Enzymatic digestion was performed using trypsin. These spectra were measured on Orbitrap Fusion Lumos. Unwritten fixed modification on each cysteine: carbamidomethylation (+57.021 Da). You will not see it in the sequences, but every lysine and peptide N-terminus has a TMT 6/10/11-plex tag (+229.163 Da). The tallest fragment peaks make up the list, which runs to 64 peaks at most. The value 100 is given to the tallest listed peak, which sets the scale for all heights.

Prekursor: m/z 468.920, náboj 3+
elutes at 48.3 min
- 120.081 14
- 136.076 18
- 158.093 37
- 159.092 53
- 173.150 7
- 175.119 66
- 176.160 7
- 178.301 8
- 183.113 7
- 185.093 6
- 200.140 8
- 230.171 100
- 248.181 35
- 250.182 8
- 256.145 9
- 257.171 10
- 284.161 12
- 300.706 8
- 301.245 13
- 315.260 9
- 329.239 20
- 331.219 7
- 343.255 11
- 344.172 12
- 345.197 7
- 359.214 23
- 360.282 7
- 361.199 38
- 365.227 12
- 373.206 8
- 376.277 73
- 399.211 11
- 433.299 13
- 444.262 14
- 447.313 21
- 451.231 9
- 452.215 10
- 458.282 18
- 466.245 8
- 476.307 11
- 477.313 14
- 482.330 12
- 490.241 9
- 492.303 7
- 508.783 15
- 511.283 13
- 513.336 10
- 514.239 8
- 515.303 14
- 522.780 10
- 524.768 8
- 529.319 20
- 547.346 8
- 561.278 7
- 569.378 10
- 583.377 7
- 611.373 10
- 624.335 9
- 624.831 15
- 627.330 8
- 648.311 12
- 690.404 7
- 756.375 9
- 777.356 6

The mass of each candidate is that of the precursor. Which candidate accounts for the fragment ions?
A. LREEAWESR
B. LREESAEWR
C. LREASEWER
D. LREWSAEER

The answer is LREESAEWR, option B.

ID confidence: 0.99
Peak labels: 175.119: y(1), 361.199: y(2), 490.241: y(3), 561.278: y(4), 648.311: y(5), 777.356: y(6), 343.255: b(1), 250.182: b(2)²⁺, 522.780: b(7)²⁺, 158.093: y(1)-NH3, 344.172: y(2)-NH3, 482.330: b(2)-NH3, 611.373: b(3)-NH3, 315.260: a(1), 159.092: immonium W, 230.171: whole tag